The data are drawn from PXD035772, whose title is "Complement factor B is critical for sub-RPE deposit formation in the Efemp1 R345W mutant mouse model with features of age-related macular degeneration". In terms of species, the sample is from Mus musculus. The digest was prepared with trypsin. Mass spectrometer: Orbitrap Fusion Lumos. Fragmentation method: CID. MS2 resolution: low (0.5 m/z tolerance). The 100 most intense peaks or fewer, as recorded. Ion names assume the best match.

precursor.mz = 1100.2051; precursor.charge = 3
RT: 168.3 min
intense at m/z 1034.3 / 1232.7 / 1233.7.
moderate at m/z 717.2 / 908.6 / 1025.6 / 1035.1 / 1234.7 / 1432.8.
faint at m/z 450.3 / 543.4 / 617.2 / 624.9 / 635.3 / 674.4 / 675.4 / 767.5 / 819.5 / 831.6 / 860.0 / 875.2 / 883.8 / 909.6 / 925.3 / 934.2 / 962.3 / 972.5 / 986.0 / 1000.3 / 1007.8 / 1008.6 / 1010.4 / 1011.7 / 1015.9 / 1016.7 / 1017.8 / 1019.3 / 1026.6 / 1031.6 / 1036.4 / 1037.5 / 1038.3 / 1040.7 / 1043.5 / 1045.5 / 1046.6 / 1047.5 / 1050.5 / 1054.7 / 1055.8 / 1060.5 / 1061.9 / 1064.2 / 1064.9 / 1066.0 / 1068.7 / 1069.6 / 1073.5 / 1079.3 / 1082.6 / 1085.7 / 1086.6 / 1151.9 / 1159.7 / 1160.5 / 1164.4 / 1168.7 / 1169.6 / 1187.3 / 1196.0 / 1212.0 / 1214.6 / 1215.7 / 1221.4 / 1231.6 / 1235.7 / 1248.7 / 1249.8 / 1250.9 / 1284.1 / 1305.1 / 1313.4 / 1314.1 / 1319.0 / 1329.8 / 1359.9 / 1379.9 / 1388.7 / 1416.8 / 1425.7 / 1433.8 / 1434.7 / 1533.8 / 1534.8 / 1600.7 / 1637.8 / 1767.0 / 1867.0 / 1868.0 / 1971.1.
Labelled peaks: 674.4 is b4, 675.4 is b4 isotope, 717.2 is y13 2+, 767.5 is y14 2+, 908.6 is y8, 909.6 is y8 isotope, 934.2 is b15 2+, 1034.3 is y19 2+, 1231.6 is y11-NH3, 1232.7 is b9, 1233.7 is b9 isotope, 1248.7 is y11, 1249.8 is y11 isotope, 1313.4 is y24 2+, 1432.8 is y13, 1433.8 is y13 isotope, 1867.0 is b15, 1868.0 is b15 isotope
Sequences that fit:
1. [TMT6plex]-ESLDPSNLM[Oxidation]PPPNQTPSPDQPFTLSTSR: 0.90
PTMs: a TMT 6/10/11-plex tag on the N-terminus and oxidation on M9
Calculated mass: 3297.6026 Da
Matched intensity: 62%
Bond coverage: 6 of 27
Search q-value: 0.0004
Organism: Mus musculus